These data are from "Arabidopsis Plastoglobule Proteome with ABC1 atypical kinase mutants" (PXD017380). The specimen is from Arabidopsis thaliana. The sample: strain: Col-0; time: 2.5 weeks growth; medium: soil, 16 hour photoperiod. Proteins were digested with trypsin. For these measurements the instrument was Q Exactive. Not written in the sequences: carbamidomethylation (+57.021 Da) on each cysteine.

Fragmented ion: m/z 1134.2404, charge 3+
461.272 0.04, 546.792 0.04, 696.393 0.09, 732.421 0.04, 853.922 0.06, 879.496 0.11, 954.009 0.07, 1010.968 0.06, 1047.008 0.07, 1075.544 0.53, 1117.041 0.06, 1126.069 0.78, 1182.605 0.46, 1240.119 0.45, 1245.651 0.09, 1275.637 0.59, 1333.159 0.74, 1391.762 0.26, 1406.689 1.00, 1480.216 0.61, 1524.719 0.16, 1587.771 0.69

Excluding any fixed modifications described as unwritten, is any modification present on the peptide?
None to report.

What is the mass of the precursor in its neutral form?
3399.699 Da, where the mass equals 3 times (m/z − 1.00728).

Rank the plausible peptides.
LLGASFFDADLTGADLSEADLRGADFSLANVTK [99%]

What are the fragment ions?
461.27  y4
696.39  y13^2
732.42  y7
853.92  y16^2
879.50  y8
954.01  y18^2
1047.01  y20^2
1075.54  y21^2
1117.04  y22-H2O^2
1126.07  y22^2
1182.61  y23^2
1240.12  y24^2
1275.64  y25^2
1333.16  y26^2
1391.76  y13
1406.69  y27^2
1480.22  y28^2
1587.77  y31^2

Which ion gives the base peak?
m/z 1406.689 is assigned as y27^2, that is, the last 27 residues (FDADLTGADLSEADLRGADFSLANVTK), charge 2+.

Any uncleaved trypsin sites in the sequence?
Yes: after R22 (1 in all).

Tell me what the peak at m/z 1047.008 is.
That's y20^2 at m/z 1047.008, in other words the last 20 residues (ADLSEADLRGADFSLANVTK), charge 2+.